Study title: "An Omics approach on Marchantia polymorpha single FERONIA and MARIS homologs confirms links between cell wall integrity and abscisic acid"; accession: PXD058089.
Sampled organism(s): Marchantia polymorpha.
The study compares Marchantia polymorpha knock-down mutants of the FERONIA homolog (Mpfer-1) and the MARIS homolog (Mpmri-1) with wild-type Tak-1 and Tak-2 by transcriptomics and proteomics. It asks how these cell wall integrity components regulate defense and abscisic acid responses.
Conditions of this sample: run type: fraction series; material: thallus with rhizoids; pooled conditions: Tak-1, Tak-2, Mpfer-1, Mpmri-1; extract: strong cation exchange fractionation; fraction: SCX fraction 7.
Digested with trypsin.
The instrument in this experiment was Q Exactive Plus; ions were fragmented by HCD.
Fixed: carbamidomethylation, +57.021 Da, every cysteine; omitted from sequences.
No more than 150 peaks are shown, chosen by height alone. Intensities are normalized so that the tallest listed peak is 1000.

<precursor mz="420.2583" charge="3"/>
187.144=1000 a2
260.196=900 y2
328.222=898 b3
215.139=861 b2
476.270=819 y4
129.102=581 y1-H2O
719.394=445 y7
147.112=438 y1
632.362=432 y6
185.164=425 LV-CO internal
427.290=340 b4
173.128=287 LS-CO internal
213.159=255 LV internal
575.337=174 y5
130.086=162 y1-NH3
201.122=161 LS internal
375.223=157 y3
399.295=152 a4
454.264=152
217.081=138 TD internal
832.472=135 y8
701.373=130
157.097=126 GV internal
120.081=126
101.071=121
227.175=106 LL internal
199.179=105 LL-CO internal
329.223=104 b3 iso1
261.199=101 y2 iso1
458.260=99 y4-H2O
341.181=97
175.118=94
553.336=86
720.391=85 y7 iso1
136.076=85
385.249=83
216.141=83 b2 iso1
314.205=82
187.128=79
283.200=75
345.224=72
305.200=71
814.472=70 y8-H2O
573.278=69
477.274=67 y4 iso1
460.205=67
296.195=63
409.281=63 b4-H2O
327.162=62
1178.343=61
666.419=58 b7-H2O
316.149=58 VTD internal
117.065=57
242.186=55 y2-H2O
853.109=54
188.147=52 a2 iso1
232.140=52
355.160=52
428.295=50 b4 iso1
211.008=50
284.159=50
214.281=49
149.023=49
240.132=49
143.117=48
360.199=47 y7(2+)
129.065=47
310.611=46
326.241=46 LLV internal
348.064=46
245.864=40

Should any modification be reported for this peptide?
No, nothing to report.

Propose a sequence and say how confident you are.
* TLLVLSGVTDLK 99%

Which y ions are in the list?
y1, y2, y3, y4, y5, y6, y7 and y8.

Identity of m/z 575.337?
Identity of m/z 575.337: y5 - the last 5 residues (VTDLK), charge 1+.